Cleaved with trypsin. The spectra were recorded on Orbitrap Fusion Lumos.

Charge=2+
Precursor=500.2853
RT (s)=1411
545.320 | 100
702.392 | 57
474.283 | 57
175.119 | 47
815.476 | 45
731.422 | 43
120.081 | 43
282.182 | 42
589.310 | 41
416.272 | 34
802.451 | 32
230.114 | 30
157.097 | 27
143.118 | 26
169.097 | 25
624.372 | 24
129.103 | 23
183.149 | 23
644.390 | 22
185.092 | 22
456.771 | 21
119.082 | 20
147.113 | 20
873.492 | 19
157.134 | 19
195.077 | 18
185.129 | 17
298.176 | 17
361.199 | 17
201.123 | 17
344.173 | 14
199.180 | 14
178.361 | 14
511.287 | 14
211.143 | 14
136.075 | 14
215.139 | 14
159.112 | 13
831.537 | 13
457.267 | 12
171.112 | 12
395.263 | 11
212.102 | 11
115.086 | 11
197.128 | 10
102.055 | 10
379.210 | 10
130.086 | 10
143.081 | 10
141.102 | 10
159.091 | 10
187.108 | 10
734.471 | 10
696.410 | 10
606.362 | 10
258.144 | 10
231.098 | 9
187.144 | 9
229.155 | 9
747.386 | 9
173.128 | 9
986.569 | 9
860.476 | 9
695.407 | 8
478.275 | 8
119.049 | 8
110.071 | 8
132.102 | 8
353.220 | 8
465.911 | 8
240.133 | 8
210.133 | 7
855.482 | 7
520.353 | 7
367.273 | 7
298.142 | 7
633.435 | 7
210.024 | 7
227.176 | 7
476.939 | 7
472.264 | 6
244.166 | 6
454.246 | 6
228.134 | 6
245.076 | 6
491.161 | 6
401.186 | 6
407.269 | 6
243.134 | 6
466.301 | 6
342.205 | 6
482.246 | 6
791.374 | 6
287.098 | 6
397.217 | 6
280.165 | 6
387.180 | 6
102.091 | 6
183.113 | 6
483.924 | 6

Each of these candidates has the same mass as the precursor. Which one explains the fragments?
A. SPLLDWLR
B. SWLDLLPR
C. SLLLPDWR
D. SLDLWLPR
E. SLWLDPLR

A fits best.

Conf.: 95%
Ion assignments:
157.097	a2
159.091	imm W
175.119	y1
185.092	b2
280.165	b3-H2O
298.176	b3
342.205	int LLD
456.771	y7++
474.283	y3
589.310	y4
702.392	y5
815.476	y6